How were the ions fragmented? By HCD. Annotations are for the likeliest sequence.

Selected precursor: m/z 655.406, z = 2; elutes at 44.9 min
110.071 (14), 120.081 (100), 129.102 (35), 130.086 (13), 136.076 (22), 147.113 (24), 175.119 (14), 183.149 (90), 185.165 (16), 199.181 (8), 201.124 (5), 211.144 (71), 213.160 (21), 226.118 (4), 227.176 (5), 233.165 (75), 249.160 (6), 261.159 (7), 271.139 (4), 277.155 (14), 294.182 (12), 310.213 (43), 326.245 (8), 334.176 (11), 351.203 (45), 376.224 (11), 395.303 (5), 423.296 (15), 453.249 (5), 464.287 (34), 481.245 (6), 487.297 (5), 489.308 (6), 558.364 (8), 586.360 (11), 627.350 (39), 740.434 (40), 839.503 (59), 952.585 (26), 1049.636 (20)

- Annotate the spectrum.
  y1 +K 147.113, y2 +F 294.182, y3 +G 351.203, y4 +L 464.287, y5 +Y 627.350, y6 +I 740.434, y7 +V 839.503, y8 +L 952.585, y9 +P 1049.636, b2 +FI 261.159, y1-H2O 129.102, y1-NH3 130.086, y2-NH3 277.155, y3-NH3 334.176, a2 233.165, int(IP-CO) 183.149, int(LV-CO) 185.165, int(IP) 211.144, int(LV) 213.160, int(PLV) 310.213, int(LVI) 326.245, int(VIY) 376.224, int(IPLV) 423.296, int(YLGF) 481.245, int(LVIY) 489.308, int(PLVIY) 586.360, imm. F 120.081, imm. Y 136.076

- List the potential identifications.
  FIPLVIYLGFK
Assignment confidence: secure
Runners-up: -

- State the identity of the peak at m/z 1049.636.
  m/z 1049.636 represents y9, namely the last 9 residues (PLVIYLGFK), charge 1+.

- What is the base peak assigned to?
  m/z 120.081 is due to imm. F, that is, the immonium ion of phenylalanine.

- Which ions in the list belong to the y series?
  y1, y2, y3, y4, y5, y6, y7, y8 and y9.